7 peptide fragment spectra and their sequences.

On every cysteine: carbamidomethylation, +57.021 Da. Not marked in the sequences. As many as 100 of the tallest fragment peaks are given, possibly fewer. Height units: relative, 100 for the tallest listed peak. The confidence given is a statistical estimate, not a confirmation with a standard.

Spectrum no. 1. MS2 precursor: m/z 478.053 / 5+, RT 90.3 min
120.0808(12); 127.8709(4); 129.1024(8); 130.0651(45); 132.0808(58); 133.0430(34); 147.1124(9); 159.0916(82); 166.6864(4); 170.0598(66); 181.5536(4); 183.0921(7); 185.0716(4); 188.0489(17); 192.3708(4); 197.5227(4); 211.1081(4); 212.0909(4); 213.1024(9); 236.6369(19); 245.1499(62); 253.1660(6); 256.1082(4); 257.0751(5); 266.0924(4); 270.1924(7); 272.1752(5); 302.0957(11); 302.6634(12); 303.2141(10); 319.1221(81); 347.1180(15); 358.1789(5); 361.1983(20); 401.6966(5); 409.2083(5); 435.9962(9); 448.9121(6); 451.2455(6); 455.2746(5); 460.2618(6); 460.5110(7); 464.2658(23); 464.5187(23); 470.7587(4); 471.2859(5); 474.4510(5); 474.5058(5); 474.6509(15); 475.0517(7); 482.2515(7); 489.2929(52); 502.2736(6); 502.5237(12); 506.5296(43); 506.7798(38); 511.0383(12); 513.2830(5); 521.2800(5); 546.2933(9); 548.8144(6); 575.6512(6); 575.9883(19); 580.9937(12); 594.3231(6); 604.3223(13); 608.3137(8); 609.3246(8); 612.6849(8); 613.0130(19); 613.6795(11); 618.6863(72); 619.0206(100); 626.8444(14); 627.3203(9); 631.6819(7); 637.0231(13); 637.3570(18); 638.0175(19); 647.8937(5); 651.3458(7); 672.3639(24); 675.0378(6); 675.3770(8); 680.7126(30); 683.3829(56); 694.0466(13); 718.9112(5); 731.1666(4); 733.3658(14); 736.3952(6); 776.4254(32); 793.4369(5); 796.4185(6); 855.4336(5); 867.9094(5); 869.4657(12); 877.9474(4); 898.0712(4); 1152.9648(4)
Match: CWWLRLQGGQRLVEDWRK 99%
PTMs: only the fixed ones
Calculated monoisotopic mass: 2385.2277 Da
Cleavages seen: 11 of 17
Peak labels: y1-H2O at 129.1024; a1 at 133.0430; y1 at 147.1124; imm(W) at 159.0916; y3-NH3²⁺ at 236.6369; y3²⁺ at 245.1499; y4²⁺ at 302.6634; y2 at 303.2141; a2 at 319.1221; b2 at 347.1180; y5-H2O²⁺ at 358.1789; b5²⁺ at 401.6966; int. RLQG at 455.2746; y3-H2O at 471.2859; precursor-H2O⁵⁺ at 474.4510; precursor-NH3⁵⁺ at 474.6509; y3 at 489.2929; y14³⁺ at 580.9937; y4 at 604.3223; y15³⁺ at 618.6863; y15³⁺+i at 619.0206; y11²⁺ at 672.3639; y16³⁺ at 680.7126; y5 at 733.3658; y12²⁺ at 736.3952

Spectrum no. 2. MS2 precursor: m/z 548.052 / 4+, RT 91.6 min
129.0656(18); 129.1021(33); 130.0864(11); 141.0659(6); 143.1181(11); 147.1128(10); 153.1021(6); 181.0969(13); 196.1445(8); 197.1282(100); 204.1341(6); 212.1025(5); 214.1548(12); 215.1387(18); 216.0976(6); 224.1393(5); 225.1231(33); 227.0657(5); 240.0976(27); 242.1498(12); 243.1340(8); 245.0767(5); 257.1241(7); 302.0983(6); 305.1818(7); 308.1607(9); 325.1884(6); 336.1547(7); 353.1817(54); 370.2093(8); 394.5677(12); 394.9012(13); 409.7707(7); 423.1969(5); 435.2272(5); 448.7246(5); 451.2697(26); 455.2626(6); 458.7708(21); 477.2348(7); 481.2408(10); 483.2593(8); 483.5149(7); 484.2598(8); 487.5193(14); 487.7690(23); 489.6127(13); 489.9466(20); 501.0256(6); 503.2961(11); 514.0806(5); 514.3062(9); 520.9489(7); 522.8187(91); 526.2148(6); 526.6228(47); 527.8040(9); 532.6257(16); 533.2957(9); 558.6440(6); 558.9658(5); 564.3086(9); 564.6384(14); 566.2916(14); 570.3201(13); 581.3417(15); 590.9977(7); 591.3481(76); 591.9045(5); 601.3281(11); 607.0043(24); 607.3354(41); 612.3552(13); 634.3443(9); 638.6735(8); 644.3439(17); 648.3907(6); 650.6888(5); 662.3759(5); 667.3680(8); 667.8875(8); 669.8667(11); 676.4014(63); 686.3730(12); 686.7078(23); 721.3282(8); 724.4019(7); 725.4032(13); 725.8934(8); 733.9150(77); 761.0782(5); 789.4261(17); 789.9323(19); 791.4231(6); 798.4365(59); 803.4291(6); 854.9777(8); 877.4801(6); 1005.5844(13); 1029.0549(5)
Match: (-17.03)-QLQQLEDGIHPEFLRRVK 99%
PTMs: cyclisation to pyroglutamate on the N-terminus
Calculated monoisotopic mass: 2188.1753 Da
Cleavages seen: 10 of 17
Peak labels: y1-H2O at 129.1021; y1-NH3 at 130.0864; y1 at 147.1128; a2 at 197.1282; int. LQ-CO at 214.1548; int. LE-CO at 215.1387; b2 at 225.1231; int. ED-H2O at 227.0657; int. LQ at 242.1498; int. LE at 243.1340; int. ED at 245.0767; int. QQ at 257.1241; int. EDG at 302.0983; a3 at 325.1884; b3-NH3 at 336.1547; b3 at 353.1817; int. LQQ at 370.2093; y9³⁺ at 394.5677; y9³⁺+i at 394.9012; y6²⁺ at 409.7707; int. DGIH at 423.1969; y11³⁺ at 451.2697; b4 at 481.2408; y12³⁺ at 489.6127; y12³⁺+i at 489.9466; y8-NH3²⁺ at 514.3062; y8²⁺ at 522.8187; y13³⁺ at 532.6257; y14³⁺ at 570.3201; y9²⁺ at 591.3481; y11-NH3²⁺ at 667.8875; y11²⁺ at 676.4014; y12-NH3²⁺ at 725.4032; y12²⁺ at 733.9150; y13-H2O²⁺ at 789.4261; y13-H2O²⁺+i at 789.9323; y13²⁺ at 798.4365; y14²⁺ at 854.9777

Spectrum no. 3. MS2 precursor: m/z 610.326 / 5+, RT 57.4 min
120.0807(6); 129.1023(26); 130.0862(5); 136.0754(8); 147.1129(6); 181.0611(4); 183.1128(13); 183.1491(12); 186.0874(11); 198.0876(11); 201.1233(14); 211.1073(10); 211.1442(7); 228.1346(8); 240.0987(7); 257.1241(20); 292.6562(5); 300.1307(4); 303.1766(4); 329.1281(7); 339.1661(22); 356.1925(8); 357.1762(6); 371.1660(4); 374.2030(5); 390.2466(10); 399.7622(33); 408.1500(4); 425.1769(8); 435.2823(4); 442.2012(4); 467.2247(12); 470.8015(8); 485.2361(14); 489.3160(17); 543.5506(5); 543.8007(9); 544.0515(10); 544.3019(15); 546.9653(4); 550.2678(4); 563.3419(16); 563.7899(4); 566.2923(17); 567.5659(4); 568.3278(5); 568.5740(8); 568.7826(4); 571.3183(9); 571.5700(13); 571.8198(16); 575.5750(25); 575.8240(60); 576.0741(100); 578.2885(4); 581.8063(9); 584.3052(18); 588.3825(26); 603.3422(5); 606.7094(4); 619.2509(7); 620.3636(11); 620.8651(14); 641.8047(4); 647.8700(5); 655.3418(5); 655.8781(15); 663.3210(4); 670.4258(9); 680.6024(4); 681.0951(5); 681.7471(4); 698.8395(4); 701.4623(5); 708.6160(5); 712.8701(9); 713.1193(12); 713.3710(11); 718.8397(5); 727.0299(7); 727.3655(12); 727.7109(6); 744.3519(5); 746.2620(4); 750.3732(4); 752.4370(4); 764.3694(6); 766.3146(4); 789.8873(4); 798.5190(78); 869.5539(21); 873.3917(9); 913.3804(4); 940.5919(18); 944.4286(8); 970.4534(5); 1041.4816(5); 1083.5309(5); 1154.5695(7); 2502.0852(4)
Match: EVQQVAPTNTSKDEPIANGQAAPIVVSRK 99%
PTMs: none
Calculated monoisotopic mass: 3046.6047 Da
Cleavages seen: 16 of 28
Peak labels: y1-H2O at 129.1023; y1-NH3 at 130.0862; y1 at 147.1129; a2 at 201.1233; b2-H2O at 211.1073; int. GQA at 257.1241; int. NGQ at 300.1307; b3-H2O at 339.1661; int. VQQ at 356.1925; b3 at 357.1762; int. ANGQ at 371.1660; y3 at 390.2466; y7²⁺ at 399.7622; y8²⁺ at 435.2823; b4-H2O at 467.2247; y9²⁺ at 470.8015; b4 at 485.2361; y4 at 489.3160; y11²⁺ at 563.3419; b5-H2O at 566.2923; b5 at 584.3052; y5 at 588.3825; y12²⁺ at 620.3636; y12²⁺+i at 620.8651; b6 at 655.3418; y13²⁺ at 655.8781; y6 at 701.4623; y15-NH3²⁺ at 752.4370; b14²⁺ at 764.3694; y7 at 798.5190; y8 at 869.5539; y9 at 940.5919

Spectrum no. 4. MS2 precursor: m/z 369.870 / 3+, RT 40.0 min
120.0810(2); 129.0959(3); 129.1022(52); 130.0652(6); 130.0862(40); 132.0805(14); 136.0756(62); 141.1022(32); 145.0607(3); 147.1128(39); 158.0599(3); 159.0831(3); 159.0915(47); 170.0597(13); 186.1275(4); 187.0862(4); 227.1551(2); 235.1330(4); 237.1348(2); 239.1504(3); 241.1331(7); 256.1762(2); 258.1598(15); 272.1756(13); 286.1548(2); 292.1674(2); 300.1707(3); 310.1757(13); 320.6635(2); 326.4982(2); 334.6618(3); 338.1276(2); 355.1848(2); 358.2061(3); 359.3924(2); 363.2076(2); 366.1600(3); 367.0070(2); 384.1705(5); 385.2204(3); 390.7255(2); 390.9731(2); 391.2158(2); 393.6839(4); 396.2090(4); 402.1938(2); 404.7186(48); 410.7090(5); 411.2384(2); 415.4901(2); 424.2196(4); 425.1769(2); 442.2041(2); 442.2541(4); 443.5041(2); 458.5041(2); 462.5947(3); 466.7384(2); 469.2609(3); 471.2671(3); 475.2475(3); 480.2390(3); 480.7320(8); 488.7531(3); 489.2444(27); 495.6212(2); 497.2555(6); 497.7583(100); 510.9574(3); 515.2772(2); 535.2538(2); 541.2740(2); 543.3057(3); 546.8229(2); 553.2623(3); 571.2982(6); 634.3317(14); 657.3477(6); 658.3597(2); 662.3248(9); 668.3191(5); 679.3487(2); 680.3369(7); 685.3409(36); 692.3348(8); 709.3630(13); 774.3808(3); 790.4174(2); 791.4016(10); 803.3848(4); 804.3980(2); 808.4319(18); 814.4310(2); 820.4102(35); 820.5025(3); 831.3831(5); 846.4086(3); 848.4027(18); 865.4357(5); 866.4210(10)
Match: IWVRENYK 99%
PTMs: none
Calculated monoisotopic mass: 1106.5873 Da
Cleavages seen: 7 of 7
Peak labels: y1-H2O at 129.1022; y1-NH3 at 130.0862; imm(Y) at 136.0756; y1 at 147.1128; imm(W) at 159.0915; int. VR at 256.1762; int. WV-CO at 258.1598; a2 at 272.1756; int. WV at 286.1548; y2-H2O at 292.1674; b2 at 300.1707; y2 at 310.1757; y5²⁺ at 355.1848; int. VRE at 385.2204; y6-NH3²⁺ at 396.2090; y6²⁺ at 404.7186; y3 at 424.2196; int. WVR at 442.2541; y7-H2O²⁺ at 488.7531; y7-NH3²⁺ at 489.2444; y7²⁺ at 497.7583; y4-H2O at 535.2538; y4 at 553.2623; int. WVRE at 571.2982; y5-NH3 at 692.3348; y5 at 709.3630; y6-H2O at 790.4174; y6-NH3 at 791.4016; y6 at 808.4319

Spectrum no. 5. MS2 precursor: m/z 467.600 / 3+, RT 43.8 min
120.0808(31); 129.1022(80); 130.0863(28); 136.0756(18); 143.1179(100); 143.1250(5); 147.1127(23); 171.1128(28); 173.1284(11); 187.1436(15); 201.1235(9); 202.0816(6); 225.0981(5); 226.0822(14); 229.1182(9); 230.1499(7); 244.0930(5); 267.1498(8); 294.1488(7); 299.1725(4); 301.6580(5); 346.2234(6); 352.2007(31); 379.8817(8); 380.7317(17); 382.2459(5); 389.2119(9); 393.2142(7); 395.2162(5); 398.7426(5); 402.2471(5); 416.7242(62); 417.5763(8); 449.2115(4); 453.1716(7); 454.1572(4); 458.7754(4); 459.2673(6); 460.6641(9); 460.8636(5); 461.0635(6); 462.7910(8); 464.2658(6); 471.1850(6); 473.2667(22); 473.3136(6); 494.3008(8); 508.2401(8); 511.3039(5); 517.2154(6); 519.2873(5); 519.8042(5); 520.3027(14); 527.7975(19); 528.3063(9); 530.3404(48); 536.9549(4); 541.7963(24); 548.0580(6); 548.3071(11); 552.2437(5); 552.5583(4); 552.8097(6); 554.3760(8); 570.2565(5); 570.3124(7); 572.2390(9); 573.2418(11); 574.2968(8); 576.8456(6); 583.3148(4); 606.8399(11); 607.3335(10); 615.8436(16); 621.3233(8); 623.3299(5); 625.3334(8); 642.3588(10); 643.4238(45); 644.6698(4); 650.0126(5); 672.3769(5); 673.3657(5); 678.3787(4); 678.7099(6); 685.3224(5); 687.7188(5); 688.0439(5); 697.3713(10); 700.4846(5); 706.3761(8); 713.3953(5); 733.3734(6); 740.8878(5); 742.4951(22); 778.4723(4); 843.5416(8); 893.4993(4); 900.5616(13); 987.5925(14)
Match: AVENSGTVIGLRGK 99%
PTMs: none
Calculated monoisotopic mass: 1399.7783 Da
Cleavages seen: 8 of 13
Peak labels: y1-H2O at 129.1022; y1-NH3 at 130.0863; a2 at 143.1179; y1 at 147.1127; b2 at 171.1128; y10²⁺ at 494.3008; y5 at 530.3404; y12-H2O²⁺ at 606.8399; y12-NH3²⁺ at 607.3335; y12²⁺ at 615.8436; y6 at 643.4238; y7 at 742.4951; y8 at 843.5416; y9 at 900.5616; y10 at 987.5925

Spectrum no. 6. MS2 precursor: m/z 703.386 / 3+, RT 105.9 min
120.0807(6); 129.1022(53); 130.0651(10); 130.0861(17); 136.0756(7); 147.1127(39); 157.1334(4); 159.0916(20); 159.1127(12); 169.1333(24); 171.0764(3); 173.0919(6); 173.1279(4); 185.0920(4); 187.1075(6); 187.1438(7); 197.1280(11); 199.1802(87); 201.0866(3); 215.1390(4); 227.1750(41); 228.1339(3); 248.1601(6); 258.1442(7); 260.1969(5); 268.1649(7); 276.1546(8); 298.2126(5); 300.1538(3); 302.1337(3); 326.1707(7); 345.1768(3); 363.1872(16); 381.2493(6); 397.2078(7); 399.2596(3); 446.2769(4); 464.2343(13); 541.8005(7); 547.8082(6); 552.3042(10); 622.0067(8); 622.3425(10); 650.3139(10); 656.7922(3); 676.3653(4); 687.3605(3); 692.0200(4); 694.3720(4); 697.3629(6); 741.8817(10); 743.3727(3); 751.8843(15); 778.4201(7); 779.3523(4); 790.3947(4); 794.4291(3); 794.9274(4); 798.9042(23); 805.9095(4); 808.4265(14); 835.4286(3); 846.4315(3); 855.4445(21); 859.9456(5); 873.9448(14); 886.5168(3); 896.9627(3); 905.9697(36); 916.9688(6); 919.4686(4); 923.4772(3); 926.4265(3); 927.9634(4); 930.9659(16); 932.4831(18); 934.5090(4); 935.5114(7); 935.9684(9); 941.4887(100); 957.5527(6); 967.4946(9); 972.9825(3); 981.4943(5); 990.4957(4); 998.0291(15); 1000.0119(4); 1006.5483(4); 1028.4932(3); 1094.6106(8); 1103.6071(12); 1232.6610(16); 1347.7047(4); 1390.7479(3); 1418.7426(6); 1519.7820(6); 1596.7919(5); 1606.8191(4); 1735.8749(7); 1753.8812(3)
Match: LLATINSTVRLFEWTSEK 99%
PTMs: none
Calculated monoisotopic mass: 2107.1314 Da
Cleavages seen: 13 of 17
Peak labels: imm(F) at 120.0807; y1-H2O at 129.1022; y1-NH3 at 130.0861; y1 at 147.1127; imm(W) at 159.0916; y3-H2O²⁺ at 173.0919; int. TI-CO at 187.1438; int. TI-H2O at 197.1280; a2 at 199.1802; int. TI at 215.1390; b2 at 227.1750; int. IN at 228.1339; y2-H2O at 258.1442; y2 at 276.1546; b3 at 298.2126; y3-H2O at 345.1768; y3 at 363.1872; b4-H2O at 381.2493; b4 at 399.2596; y4 at 464.2343; y5 at 650.3139; y12²⁺ at 741.8817; y6 at 779.3523; y13-NH3²⁺ at 790.3947; y13²⁺ at 798.9042; y14²⁺ at 855.4445; y15-H2O²⁺ at 896.9627; y15²⁺ at 905.9697; y7 at 926.4265; y16-H2O²⁺ at 932.4831; y16²⁺ at 941.4887; y17²⁺ at 998.0291; y13 at 1596.7919

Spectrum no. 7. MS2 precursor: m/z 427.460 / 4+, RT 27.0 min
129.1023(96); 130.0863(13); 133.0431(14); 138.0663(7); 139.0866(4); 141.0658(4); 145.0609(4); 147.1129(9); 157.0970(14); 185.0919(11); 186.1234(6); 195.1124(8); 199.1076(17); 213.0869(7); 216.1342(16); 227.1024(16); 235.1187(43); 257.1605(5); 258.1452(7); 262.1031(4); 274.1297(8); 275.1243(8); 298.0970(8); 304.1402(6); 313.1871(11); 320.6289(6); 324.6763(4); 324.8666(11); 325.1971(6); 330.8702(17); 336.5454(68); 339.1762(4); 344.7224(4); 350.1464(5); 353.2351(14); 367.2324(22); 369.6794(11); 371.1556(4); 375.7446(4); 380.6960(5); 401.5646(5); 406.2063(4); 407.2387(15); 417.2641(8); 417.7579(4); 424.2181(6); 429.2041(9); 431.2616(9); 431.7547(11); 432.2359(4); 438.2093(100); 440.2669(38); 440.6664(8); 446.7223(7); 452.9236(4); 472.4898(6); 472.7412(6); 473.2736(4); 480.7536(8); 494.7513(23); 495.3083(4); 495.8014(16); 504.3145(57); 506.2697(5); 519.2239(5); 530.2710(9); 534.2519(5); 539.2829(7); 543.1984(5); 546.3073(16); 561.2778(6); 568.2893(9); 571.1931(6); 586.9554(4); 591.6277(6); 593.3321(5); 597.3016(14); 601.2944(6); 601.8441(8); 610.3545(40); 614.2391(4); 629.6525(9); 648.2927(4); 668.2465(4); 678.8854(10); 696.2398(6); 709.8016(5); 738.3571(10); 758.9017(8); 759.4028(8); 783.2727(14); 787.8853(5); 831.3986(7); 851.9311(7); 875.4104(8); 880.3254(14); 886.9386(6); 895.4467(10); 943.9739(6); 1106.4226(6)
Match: HHTRIDDIANSGKQD 99%
PTMs: none
Calculated monoisotopic mass: 1705.8132 Da
Cleavages seen: 7 of 14
Peak labels: b2²⁺ at 138.0663; y2 at 262.1031; b2 at 275.1243; b6²⁺ at 380.6960; y4-H2O at 429.2041; b7²⁺ at 438.2093; b8²⁺ at 494.7513; b9²⁺ at 530.2710; y5 at 534.2519; y6 at 648.2927; b7 at 875.4104

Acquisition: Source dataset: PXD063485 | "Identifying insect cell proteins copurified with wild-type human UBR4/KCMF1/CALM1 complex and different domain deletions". Source organism: Trichoplusia ni. Sample conditions: strain: High Five cells; material: purified recombinant human UBR4/KCMF1/CALM1 complex with copurified insect proteins; extract: HisTrap affinity and size-exclusion purification. Digestion enzyme: trypsin. Tandem mass spectra were obtained on Orbitrap Exploris 480 by means of HCD fragmentation.